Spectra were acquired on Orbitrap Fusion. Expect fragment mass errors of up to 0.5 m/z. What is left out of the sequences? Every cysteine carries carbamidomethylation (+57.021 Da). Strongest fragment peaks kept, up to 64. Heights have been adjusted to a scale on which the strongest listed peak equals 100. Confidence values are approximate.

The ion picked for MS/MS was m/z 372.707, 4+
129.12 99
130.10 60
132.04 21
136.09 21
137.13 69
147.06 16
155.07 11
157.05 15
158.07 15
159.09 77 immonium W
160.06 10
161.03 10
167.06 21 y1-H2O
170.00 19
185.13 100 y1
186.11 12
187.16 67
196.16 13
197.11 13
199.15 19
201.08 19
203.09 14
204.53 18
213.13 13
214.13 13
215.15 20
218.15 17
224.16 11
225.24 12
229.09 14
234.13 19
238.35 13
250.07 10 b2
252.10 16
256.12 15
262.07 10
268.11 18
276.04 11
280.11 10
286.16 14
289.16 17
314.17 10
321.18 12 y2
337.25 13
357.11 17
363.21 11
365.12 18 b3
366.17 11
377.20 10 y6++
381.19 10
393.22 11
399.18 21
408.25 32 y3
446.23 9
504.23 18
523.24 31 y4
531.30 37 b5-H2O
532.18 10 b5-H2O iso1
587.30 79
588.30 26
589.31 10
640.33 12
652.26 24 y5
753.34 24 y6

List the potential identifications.
IK(+8.01)DIAWTEDSK(+8.01)R(+10.01) (confidence 0.99)

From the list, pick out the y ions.
y1, y2, y3, y4, y5 and y6.

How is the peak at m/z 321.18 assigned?
m/z 321.18 is y2: the last 2 residues (KR), charge 1+.

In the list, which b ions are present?
b2 and b3.